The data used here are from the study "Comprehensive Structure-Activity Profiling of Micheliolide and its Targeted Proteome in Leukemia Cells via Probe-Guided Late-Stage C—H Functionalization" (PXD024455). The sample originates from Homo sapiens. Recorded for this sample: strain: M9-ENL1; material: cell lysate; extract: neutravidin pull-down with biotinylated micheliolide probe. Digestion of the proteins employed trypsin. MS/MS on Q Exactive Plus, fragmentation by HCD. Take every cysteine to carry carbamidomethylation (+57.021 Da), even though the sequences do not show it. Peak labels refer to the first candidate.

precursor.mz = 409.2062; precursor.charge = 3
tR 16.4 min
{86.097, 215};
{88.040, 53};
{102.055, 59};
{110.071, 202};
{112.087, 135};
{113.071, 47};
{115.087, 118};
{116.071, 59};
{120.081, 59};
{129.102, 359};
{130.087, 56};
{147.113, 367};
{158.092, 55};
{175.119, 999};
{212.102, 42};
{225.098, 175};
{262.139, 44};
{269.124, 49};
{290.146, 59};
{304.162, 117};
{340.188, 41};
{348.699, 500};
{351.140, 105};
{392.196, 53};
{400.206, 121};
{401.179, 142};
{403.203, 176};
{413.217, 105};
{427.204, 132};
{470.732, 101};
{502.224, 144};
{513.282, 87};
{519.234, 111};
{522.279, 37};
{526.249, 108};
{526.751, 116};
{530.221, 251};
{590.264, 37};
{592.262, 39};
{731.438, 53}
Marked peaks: 175.119 = y1 | 348.699 = y5^2 | 530.221 = b4 | 86.097 = L/I immonium | 110.071 = H immonium | 403.203 = precursor-H2O^3 | 502.224 = a4 | 401.179 = b3 | 112.087 = R-NH3 immonium | 427.204 = y3 | 400.206 = b6^2 | 526.751 = b8^2 13C | 526.249 = b8^2 | 413.217 = y6^2 | 470.732 = y7^2 | 102.055 = a1 | 290.146 = y2 | 158.092 = y1-NH3 | 88.040 = D immonium | 269.124 = b2-NH3 | 340.188 = y5-NH3^2 | 522.279 = IRHD internal
Ranked matches:
- ERDEIRHDR [0.99]
PTMs: none
Formula: C48H80N20O18
Calculated monoisotopic mass: 1224.5959 Da
Error: +0.7 ppm
Explained intensity: 66%
Protein: SNW domain-containing protein 1 (SNW1, Q13573)
Precursor neutral mass: 1224.597 Da
Order taken from the database: E1-R2, I5-R6